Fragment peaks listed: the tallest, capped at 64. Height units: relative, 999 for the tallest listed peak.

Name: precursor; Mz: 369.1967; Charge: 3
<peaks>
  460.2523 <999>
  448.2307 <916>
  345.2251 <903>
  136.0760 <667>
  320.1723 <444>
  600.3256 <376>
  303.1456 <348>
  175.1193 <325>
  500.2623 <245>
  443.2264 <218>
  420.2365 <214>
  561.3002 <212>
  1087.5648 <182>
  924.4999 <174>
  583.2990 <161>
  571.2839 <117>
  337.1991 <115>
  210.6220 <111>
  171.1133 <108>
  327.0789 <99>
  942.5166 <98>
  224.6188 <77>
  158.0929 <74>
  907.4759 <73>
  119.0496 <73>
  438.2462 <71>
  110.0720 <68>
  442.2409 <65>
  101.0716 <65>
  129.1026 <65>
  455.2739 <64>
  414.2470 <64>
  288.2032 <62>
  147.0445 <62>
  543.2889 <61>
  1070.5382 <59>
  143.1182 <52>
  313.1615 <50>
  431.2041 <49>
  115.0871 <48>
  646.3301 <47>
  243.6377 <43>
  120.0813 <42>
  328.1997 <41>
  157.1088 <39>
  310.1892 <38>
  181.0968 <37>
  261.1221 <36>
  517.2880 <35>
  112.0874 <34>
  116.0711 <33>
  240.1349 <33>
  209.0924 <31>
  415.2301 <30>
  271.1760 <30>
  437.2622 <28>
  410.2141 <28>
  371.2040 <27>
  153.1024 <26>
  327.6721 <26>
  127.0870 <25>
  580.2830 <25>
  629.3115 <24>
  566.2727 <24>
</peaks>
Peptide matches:
#1 YRQPTN(deam)GIR (very strong)
PTMs: deamidation on N6; Calculated monoisotopic mass: 1104.5676 Da; Share of listed intensity explained: 70%; Bonds covered: 8 of 8; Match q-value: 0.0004; Protein match: Large ribosomal subunit protein uL4 (RPL4, P49669); Taxon: Trypanosoma brucei; Stretches of unproven order: none
Peak identities: 175.1193 -> y1, 288.2032 -> y2, 345.2251 -> y3, 460.2523 -> y4, 561.3002 -> y5, 942.5166 -> y8, 320.1723 -> b2, 448.2307 -> b3, 224.6188 -> b3++, 646.3301 -> b5, 157.1088 -> y1-H2O, 158.0929 -> y1-NH3, 271.1760 -> y2-NH3, 328.1997 -> y3-NH3, 442.2409 -> y4-H2O, 443.2264 -> y4-NH3, 543.2889 -> y5-H2O, 924.4999 -> y8-H2O, 303.1456 -> b2-NH3, 431.2041 -> b3-NH3, 629.3115 -> b5-NH3, 420.2365 -> a3, 143.1182 -> internal GI-CO, 171.1133 -> internal GI, 101.0716 -> immonium Q, 112.0874 -> immonium R-NH3, 136.0760 -> immonium Y

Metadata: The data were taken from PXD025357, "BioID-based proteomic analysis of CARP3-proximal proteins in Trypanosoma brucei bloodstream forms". This one is from Trypanosoma brucei. Digestion of the proteins employed trypsin. Mass spectrometer: Q Exactive. Multiply charged fragments may be listed at their singly charged m/z, since the data were charge-deconvoluted.